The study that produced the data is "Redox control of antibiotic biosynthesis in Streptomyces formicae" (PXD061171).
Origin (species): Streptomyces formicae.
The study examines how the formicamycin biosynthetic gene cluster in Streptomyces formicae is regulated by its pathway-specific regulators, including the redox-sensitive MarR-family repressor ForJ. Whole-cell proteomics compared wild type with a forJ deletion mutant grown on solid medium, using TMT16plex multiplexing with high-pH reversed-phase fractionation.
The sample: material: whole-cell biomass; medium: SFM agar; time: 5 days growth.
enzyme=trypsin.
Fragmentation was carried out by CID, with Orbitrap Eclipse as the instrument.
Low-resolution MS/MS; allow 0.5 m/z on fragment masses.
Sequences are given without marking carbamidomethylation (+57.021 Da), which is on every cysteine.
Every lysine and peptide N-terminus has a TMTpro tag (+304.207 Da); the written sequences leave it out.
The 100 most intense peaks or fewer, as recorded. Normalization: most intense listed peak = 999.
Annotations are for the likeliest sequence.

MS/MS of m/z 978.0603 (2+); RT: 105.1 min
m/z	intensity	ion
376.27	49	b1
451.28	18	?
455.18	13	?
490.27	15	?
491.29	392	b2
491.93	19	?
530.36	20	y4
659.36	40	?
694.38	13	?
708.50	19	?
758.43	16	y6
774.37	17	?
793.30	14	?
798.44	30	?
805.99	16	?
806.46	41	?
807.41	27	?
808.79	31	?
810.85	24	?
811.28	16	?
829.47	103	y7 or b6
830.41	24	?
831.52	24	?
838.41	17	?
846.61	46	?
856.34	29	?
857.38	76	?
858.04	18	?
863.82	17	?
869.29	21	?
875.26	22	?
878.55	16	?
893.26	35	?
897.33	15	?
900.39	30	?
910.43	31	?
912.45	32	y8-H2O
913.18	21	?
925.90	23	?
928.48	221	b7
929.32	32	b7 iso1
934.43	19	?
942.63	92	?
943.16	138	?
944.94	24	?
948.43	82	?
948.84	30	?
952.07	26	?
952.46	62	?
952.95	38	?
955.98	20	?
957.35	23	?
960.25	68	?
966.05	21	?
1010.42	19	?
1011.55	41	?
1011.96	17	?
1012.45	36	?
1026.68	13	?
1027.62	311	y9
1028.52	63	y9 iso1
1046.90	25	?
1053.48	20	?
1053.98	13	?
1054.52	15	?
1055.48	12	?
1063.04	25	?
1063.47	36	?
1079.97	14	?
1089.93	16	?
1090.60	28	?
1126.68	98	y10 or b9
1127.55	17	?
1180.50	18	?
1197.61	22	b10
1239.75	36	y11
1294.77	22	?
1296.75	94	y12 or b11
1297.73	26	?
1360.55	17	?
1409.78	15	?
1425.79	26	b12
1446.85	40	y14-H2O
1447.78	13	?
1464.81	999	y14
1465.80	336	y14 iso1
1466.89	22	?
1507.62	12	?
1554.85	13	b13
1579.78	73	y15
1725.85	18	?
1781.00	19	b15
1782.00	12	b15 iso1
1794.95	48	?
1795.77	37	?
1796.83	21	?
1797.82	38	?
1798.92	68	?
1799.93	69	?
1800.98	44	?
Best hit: ADPAGLVPTAVEELLR, 0.99
PTMs: only the fixed ones
Formula: C81[13C]7H148N20[15N]2O27
Share of listed intensity explained: 57%
Backbone bonds with an ion: 8 of 15
Species: Streptomyces formicae
Measured neutral mass: 1954.106 Da
Order taken from the database: P3-G5, L6-V7, P8-A10, V11-E12